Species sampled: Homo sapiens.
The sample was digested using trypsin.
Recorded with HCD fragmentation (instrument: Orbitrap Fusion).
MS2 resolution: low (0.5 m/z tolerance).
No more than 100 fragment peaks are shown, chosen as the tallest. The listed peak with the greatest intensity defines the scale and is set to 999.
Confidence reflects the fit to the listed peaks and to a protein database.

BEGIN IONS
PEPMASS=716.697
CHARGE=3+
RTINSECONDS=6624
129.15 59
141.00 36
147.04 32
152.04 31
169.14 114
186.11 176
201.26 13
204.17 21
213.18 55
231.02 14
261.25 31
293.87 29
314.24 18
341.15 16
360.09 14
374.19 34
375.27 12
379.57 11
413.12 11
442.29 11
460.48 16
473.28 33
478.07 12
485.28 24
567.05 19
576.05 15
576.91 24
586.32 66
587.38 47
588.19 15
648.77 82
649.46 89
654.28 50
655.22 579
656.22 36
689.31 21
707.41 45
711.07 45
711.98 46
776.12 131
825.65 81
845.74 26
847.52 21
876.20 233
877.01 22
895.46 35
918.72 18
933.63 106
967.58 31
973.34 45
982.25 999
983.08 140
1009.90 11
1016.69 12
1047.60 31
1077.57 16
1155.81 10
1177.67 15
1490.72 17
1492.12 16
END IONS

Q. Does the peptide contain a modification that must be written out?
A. None to report.

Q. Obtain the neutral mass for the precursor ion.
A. Neutral mass = 3 × (m/z − 1.00728) = 2147.069 Da.

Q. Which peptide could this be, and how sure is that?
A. GQPDTVQDALRFTMDVIGGK
P(correct): 0.99

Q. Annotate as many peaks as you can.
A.
y1-H2O 129.15
y1 147.04
b2-NH3 169.14
b2 186.11
y2 204.17
y3 261.25
y4 374.19
y4+i 375.27
y5 473.28
y18-NH3^3 or y18-H2O^3 649.46
y12^2 654.28
y18^3 655.22
y13^2 711.98
y14^2 776.12
y15^2 825.65
y16^2 876.20
b9-NH3 895.46
y17^2 933.63
y9 967.58
y18^2 982.25